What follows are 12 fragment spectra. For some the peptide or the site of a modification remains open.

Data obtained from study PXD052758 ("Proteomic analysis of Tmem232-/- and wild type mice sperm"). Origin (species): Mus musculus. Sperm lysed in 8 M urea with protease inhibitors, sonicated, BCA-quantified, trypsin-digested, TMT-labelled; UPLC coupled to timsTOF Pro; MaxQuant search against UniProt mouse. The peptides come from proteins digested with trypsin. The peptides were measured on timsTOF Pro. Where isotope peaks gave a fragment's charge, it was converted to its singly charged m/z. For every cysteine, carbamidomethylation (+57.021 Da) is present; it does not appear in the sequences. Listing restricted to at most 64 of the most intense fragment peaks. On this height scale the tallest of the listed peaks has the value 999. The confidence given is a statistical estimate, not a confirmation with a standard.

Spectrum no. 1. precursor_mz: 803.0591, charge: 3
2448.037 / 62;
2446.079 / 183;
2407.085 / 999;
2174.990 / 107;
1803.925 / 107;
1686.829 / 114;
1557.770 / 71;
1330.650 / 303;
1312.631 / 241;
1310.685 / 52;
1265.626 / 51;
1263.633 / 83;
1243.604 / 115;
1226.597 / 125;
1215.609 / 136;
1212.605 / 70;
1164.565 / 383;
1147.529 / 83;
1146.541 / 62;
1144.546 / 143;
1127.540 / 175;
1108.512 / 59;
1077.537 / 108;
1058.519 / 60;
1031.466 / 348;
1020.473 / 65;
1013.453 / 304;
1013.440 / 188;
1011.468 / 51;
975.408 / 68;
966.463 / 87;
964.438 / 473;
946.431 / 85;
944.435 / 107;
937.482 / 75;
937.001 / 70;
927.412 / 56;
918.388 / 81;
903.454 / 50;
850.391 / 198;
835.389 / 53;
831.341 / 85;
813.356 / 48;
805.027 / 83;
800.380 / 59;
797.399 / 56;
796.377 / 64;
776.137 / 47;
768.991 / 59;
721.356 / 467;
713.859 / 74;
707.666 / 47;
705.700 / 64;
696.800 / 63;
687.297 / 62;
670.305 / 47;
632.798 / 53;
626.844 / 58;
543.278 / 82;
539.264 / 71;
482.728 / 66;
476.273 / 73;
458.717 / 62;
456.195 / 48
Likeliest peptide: SLDKENQESLVSLNEGGMETVK
Posterior probability: 0.90
Precursor error: -1.2 ppm
Source protein: Nestin (Nes, Q6P5H2)
Observed mass: 2406.155 Da
Peak annotations:
y4 476.27
y9^2 482.73
y10^2 539.26
b6-NH3 670.31
b13-NH3^2 713.86
y7 721.36
prec-NH3^3 797.40
b15-NH3^2 835.39
y8 850.39
b8-NH3 927.41
b8 944.44
y9-H2O 946.43
y9 964.44
b18^2 966.46
b9-H2O 1013.45
b9 1031.47
y10 1077.54
b10-NH3 1127.54
b10 1144.55
y11-H2O 1146.54
y11-NH3 1147.53
y11 1164.57
b11-NH3 1226.60
b11 1243.60
y12 1263.63
b12-H2O 1312.63
b12 1330.65
b14 1557.77
b15 1686.83

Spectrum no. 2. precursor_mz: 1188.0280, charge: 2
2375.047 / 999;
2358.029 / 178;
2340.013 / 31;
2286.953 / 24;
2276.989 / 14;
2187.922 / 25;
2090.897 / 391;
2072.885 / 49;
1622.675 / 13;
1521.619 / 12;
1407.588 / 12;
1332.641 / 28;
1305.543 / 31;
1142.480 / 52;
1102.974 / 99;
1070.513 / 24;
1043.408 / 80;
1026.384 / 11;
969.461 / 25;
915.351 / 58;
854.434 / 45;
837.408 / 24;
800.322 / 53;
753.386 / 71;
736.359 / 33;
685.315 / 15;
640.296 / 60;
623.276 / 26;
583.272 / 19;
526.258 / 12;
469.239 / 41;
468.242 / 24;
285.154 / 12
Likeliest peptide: VANPSGNLTDTYVQDCGDGTYK
Posterior probability: 0.99
Precursor error: +1.3 ppm
Source protein: Filamin-A (Flna, Q8BTM8)
Observed mass: 2374.041 Da
Peak annotations:
b3 285.15
y4 468.24
b5 469.24
b6 526.26
y5 583.27
b7-NH3 623.28
b7 640.30
b8-NH3 736.36
b8 753.39
y7 800.32
b9-NH3 837.41
b9 854.43
y8 915.35
b10 969.46
y9-NH3 1026.38
y9 1043.41
b11 1070.51
y20^2 1102.97
y10 1142.48
y11 1305.54
b13 1332.64
y13 1521.62
y14 1622.68
y19-H2O 2072.89
y19 2090.90
y20-NH3 2187.92
prec 2375.05

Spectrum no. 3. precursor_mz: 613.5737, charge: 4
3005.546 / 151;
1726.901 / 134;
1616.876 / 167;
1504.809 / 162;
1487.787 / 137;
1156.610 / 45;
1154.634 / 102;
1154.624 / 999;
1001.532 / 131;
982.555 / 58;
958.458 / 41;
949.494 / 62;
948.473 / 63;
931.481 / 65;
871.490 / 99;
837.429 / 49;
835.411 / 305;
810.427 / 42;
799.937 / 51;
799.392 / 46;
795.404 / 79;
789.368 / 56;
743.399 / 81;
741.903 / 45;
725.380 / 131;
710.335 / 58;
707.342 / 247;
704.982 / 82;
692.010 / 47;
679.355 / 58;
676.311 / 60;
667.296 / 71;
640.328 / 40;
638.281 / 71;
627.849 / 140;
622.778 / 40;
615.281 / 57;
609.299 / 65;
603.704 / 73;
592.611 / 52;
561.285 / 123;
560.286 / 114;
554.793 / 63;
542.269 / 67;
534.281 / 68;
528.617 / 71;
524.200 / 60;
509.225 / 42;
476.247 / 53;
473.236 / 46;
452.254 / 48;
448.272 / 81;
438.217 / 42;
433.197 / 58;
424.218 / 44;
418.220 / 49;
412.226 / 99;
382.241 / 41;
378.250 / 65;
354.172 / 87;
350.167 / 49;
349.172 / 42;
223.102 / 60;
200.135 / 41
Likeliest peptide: KALCSFQIYSVPWKGTHSLTK
Posterior probability: 0.90
Precursor error: -5.0 ppm
Source protein: Cystatin-C (Cst3, P21460)
Observed mass: 2450.266 Da
Peak annotations:
b2 200.14
internal YSV 350.17
b6^2 354.17
y4 448.27
internal SFQI 476.25
b5-H2O 542.27
b5 560.29
b11-H2O^2 640.33
a6 679.36
b6 707.34
y7-H2O 725.38
y7 743.40
y14-H2O^2 799.94
b7 835.41
y8 871.49
b8-NH3 931.48
y10 1154.63
y14 1616.88
y15-H2O 1726.90

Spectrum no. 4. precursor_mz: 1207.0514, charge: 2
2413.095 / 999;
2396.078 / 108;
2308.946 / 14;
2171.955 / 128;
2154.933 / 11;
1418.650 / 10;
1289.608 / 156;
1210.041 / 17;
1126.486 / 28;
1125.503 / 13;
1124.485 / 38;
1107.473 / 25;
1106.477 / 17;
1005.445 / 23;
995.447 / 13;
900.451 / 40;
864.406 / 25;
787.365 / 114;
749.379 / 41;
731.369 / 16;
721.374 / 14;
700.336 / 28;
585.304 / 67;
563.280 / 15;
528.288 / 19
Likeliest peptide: LQYGTSVDMEPEYISDGPQQR
Posterior probability: 0.99
Precursor error: -0.9 ppm
Source protein: Cytosolic 5'-nucleotidase 1B (Nt5c1b, Q91YE9)
Observed mass: 2412.088 Da
Peak annotations:
y4 528.29
b5 563.28
y5 585.30
y6 700.34
b7-H2O 731.37
b7 749.38
y7 787.37
b8 864.41
y8 900.45
b9 995.45
b10-H2O 1106.48
b10 1124.49
y11 1289.61
y12 1418.65
y19-NH3 2154.93
y19 2171.96
prec 2413.10

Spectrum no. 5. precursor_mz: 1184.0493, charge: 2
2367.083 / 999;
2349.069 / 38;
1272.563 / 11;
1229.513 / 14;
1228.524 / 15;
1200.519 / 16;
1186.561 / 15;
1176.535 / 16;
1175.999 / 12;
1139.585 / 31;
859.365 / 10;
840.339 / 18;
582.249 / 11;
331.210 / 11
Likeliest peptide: GPSSEAAQEGDAQPYFSQSVGVR
Posterior probability: 0.60
Observed mass: 2366.084 Da
Peak annotations:
y3 331.21
b7-H2O 582.25
b9-NH3 840.34
y10 1139.59
a13 1200.52
b13 1228.52
prec 2367.08

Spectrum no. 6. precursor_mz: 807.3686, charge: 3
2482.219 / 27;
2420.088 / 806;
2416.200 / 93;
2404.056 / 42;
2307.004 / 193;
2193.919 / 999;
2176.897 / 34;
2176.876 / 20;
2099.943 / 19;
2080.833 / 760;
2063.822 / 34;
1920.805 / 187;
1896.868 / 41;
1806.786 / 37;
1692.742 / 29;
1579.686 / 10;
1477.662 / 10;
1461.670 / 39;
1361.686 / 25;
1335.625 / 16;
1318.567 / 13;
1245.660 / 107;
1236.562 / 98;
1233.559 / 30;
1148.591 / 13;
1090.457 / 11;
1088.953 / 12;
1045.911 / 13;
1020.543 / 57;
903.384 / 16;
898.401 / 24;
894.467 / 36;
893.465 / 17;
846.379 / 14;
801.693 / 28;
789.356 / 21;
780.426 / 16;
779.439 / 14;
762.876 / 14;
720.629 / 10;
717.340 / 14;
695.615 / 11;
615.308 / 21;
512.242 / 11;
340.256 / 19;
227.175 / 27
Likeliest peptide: ILICDNNDQTSRCNQGCVPR
Posterior probability: 0.90
Precursor error: +2.0 ppm
Source protein: CUB and zona pellucida-like domain-containing protein 1 (Cuzd1, P70412)
Observed mass: 2419.084 Da
Peak annotations:
b2 227.18
b3 340.26
b5 615.31
y13^2 789.36
prec-NH3^3 801.69
y14^2 846.38
y15^2 903.38
y18-NH3^2 1088.95
y10 1233.56
y16 1920.81
y17-NH3 2063.82
y17 2080.83
y18-NH3 2176.90
y18 2193.92
y19 2307.00
prec 2420.09

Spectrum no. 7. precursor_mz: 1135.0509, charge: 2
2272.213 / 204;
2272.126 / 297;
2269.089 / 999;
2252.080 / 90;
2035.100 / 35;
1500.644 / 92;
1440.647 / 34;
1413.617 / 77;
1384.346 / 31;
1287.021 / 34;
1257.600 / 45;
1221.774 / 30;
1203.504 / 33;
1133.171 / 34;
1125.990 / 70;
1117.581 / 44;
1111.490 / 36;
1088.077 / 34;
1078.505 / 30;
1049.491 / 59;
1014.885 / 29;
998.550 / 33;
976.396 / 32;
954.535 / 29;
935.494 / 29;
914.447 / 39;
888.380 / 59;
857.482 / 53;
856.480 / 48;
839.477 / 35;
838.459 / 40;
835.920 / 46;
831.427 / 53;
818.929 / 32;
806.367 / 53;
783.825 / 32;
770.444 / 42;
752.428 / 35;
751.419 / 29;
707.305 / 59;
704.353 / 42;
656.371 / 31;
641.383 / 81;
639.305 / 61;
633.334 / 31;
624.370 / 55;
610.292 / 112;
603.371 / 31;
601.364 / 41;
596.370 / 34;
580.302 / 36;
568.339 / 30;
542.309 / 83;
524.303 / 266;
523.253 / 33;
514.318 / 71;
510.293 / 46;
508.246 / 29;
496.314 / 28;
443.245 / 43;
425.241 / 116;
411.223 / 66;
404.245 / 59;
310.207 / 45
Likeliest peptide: ELLSVVQSPLGEEYDSSNFR
Posterior probability: 0.90
Precursor error: -1.7 ppm
Source protein: Spermatogenesis associated 31 subfamily D, member 1C (Spata31d1c, E9QAF1)
Observed mass: 2268.087 Da
Peak annotations:
b4-H2O 425.24
b4 443.25
a5 514.32
y4 523.25
b5-H2O 524.30
b5 542.31
y5 610.29
b6 641.38
y12^2 707.31
b7-H2O 751.42
b7-NH3 752.43
b8-H2O 838.46
b8 856.48
b8 iso1 857.48
y7 888.38
b9-H2O 935.49
y10 1203.50
y12 1413.62
y13 1500.64
prec 2269.09

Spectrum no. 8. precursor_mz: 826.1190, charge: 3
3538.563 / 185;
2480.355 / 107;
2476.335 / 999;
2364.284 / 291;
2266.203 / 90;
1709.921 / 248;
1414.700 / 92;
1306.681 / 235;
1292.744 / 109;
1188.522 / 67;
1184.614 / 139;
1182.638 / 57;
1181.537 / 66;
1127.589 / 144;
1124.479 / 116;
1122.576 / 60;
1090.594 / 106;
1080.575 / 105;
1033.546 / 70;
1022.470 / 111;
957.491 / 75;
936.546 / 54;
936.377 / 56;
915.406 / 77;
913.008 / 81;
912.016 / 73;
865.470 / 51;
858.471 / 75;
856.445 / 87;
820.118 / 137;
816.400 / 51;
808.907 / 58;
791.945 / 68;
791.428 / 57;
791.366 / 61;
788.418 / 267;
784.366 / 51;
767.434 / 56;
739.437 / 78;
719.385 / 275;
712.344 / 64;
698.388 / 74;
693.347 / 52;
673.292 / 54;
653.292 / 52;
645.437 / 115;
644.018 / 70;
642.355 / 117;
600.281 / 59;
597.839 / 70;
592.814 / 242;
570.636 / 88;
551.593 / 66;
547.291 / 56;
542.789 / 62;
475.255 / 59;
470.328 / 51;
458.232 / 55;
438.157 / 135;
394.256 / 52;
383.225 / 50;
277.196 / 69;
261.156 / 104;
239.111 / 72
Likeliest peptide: LPSLDQLQGQLVGGLTHLMAQTR
Posterior probability: 0.99
Precursor error: +3.4 ppm
Source protein: Large ribosomal subunit protein uL10m (Mrpl10, Q3TBW2)
Observed mass: 2475.335 Da
Peak annotations:
y4-NH3 458.23
y4 475.26
y11^2 592.81
y12^2 642.36
y6 719.39
a7 739.44
b7 767.43
y22^3 788.42
y15^2 791.43
prec-H2O^3 820.12
y7 856.45
y17^2 912.02
y8 957.49
y19^2 1033.55
b10 1080.58
y10 1127.59
y11 1184.61
b12 1292.74
y16 1709.92
y21 2266.20
prec 2476.34

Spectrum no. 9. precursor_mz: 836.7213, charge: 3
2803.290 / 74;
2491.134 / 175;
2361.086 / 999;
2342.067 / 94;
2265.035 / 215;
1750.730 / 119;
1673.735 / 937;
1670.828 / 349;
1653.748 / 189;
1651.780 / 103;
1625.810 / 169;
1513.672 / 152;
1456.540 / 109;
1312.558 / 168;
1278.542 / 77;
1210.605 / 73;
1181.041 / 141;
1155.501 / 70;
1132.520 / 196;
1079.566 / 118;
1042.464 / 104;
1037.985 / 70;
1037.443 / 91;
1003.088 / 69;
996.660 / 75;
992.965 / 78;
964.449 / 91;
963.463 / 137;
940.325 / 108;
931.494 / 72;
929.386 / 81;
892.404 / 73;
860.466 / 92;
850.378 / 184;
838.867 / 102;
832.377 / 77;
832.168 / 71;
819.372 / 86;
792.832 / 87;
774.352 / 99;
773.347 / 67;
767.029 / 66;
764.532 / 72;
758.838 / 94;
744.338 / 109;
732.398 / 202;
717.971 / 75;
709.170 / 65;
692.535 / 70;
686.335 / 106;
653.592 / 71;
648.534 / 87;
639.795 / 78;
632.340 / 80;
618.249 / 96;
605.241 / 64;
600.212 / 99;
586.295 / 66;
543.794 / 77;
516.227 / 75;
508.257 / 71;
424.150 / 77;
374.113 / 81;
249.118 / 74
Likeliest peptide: FPEEDEILEKDEALEDEDSKK
Posterior probability: 0.90
Precursor error: -0.7 ppm
Source protein: Eukaryotic translation initiation factor 2 subunit 2 (Eif2s2, Q99L45)
Observed mass: 2507.142 Da
Peak annotations:
internal PEEDE 600.21
b5 618.25
y11^2 639.80
b13^2 773.35
y7-H2O 832.38
y7 850.38
y8 963.46
y19^2 1132.52
y20^2 1181.04
y20 2361.09

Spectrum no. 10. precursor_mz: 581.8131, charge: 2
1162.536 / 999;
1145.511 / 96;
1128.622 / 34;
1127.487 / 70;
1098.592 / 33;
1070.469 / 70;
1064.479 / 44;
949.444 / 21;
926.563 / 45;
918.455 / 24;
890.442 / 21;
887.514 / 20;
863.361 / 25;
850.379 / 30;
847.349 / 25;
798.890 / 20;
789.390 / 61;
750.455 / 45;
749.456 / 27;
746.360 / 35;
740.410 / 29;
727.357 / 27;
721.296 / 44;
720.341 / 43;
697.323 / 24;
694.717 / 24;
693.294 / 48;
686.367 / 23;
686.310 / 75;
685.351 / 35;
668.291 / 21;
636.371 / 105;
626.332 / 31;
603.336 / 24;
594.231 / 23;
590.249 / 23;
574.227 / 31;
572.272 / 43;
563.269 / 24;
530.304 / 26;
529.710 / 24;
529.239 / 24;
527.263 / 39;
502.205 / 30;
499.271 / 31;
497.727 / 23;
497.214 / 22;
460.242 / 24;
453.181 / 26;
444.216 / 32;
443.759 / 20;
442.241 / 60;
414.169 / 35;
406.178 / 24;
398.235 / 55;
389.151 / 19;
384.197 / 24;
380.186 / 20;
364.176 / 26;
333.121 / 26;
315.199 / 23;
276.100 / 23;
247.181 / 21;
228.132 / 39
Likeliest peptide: FEHIVYQVK
Posterior probability: 0.90
Precursor error: -5.7 ppm
Source protein: Disintegrin and metalloproteinase domain-containing protein 18 (Adam18, Q9R157)
Observed mass: 1161.612 Da
Peak annotations:
y7^2 443.76
y8-H2O^2 499.27
b4 527.26
b5 626.33
y5 636.37
y6 749.46
b6 789.39

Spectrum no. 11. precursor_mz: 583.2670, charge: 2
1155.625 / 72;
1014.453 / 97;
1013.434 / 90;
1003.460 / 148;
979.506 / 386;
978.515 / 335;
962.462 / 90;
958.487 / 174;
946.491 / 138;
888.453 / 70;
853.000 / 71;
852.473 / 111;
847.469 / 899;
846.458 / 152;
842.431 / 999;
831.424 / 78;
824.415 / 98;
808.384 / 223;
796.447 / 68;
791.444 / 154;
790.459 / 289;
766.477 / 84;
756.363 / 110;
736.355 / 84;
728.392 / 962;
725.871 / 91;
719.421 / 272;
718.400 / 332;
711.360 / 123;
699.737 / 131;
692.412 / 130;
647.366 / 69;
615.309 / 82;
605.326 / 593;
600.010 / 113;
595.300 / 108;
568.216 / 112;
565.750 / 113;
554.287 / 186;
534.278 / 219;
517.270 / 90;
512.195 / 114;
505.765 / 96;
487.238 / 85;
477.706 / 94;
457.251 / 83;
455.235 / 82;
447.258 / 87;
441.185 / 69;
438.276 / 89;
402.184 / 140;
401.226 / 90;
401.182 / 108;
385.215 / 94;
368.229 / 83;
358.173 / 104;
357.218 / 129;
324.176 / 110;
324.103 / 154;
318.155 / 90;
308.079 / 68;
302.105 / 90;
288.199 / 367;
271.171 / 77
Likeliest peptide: YCNPDLDLR
Posterior probability: 0.90
Precursor error: -3.4 ppm
Source protein: Epididymal protein 13 (Eddm13, E9Q7F5)
Observed mass: 1164.519 Da
Peak annotations:
y2 288.20
b2 324.10
y3-H2O 385.22
y6-NH3 711.36
y6 728.39
y7-H2O 824.42
y7 842.43

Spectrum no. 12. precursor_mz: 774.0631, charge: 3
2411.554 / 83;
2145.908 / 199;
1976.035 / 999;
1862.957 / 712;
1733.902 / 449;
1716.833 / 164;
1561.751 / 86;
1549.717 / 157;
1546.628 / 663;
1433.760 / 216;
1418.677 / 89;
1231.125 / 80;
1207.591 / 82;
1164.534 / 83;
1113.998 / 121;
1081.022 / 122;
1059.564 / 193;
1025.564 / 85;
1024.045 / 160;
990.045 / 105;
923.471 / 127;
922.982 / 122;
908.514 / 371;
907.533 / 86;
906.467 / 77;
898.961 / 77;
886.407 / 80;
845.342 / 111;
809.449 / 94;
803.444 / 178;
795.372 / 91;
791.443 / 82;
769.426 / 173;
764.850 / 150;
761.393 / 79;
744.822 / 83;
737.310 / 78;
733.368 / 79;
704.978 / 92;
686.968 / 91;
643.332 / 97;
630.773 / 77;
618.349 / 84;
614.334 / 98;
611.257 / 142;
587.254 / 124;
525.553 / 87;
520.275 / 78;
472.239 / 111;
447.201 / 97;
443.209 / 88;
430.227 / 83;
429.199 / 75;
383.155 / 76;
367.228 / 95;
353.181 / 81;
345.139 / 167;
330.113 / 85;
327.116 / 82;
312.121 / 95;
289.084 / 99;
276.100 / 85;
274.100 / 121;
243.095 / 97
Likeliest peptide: SDAALEEAVAEVLDHRPIEQK
Posterior probability: 0.90
Precursor error: -1.4 ppm
Source protein: Exopolyphosphatase PRUNE1 (Prune1, Q8BIW1)
Observed mass: 2319.167 Da
Peak annotations:
b3 274.10
b4 345.14
internal ALEE 443.21
b6 587.25
b9 886.41
y16-H2O^2 922.98
y16-NH3^2 923.47
y18^2 1024.05
y19^2 1059.56
y15 1733.90
y16 1862.96
y17 1976.04